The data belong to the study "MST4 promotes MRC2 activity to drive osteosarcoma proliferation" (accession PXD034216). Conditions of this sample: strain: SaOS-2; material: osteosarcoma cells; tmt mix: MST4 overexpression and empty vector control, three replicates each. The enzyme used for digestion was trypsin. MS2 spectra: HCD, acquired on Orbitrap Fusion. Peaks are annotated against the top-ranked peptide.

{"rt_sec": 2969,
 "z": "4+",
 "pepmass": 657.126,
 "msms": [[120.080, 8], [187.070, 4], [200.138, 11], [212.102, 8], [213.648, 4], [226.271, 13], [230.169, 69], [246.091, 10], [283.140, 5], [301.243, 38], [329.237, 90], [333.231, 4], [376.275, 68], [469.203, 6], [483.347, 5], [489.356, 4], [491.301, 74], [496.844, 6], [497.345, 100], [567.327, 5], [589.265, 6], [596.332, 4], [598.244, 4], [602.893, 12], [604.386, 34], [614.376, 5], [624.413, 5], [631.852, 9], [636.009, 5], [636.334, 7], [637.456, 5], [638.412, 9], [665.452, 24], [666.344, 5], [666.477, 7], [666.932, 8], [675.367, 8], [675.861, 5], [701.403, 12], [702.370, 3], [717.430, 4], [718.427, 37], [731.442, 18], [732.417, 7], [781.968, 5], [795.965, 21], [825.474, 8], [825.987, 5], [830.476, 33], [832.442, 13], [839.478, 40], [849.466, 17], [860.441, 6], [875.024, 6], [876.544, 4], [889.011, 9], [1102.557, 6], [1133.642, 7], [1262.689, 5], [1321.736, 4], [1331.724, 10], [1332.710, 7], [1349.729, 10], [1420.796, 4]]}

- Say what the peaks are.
  376.275 = y1 +K[TMT6plex], 491.301 = y2 +D, 604.386 = y3 +L, 718.427 = y4 +N, 849.466 = y5 +M, 329.237 = b1 +[TMT6plex]-V, 497.345 = b5^2+, 602.893 = b7^2+ +PN, 638.412 = b8^2+ +A, 731.442 = b10^2+ +GE, 795.965 = b11^2+ +E, 839.478 = b12^2+ +S, 889.011 = b13^2+ +V, 701.403 = y4-NH3, 832.442 = y5-NH3, 830.476 = b12-H2O^2+, 301.243 = a1, 187.070 = int GE, 212.102 = int PN, 246.091 = int MN, 283.140 = int PNA, 469.203 = int PNAGE, 598.244 = int PNAGEE, 665.452 = int PPIK[TMT6plex], 876.544 = int PPIK[TMT6plex]PN, 230.169 = cleaved tag

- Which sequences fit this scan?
  [TMT6plex]-VPPIK[TMT6plex]PNAGEESVMNLDK[TMT6plex] (0.99)

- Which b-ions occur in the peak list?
  b1, b5, b7, b8, b10, b11, b12 and b13.

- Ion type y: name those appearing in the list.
  y1, y2, y3, y4 and y5.

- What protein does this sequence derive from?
  Succinate dehydrogenase [ubiquinone] flavoprotein subunit, mitochondrial (SDHA, P31040), residues 481 to 498.